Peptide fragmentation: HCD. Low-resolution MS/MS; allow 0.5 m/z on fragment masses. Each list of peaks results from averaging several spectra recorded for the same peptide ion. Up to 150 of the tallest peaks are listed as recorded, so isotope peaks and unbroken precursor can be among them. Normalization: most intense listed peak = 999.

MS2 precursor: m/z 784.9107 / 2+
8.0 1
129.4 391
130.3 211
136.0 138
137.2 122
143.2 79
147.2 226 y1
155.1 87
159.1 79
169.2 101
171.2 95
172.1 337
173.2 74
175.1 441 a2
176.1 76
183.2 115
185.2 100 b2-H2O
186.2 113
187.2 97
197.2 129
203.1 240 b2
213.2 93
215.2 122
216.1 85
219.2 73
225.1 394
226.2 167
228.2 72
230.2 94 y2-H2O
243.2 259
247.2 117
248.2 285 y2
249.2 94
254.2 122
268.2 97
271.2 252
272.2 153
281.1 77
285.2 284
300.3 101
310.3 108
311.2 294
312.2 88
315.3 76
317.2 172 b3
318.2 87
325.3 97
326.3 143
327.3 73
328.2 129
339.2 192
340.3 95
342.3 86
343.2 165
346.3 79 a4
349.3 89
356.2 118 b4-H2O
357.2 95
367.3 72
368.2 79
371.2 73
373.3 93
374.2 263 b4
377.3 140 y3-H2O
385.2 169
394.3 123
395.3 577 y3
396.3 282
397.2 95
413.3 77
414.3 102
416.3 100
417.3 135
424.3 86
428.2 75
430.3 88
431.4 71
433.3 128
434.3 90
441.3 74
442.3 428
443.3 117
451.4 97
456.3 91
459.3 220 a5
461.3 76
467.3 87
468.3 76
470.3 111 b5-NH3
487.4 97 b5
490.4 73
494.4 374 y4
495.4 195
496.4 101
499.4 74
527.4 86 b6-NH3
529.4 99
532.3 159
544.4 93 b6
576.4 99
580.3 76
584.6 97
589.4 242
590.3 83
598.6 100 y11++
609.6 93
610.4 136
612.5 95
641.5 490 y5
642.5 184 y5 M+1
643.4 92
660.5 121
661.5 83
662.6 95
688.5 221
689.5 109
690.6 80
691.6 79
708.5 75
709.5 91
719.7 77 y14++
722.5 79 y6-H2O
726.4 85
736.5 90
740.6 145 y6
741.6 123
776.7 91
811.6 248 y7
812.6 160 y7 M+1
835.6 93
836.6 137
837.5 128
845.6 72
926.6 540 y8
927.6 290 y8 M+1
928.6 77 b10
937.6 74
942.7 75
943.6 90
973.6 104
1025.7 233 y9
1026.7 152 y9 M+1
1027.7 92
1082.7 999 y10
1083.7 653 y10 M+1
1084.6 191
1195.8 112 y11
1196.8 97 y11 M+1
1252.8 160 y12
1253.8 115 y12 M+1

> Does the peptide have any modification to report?
No.

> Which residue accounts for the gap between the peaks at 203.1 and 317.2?
The observed gap, 114.1, agrees with the residue mass of asparagine (N), 114.0.

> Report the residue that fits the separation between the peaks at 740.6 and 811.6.
The residue matching the gap of 71.0 is alanine (A), residue mass 71.0.

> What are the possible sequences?
MANGLGVDAVFVFTK - 0.99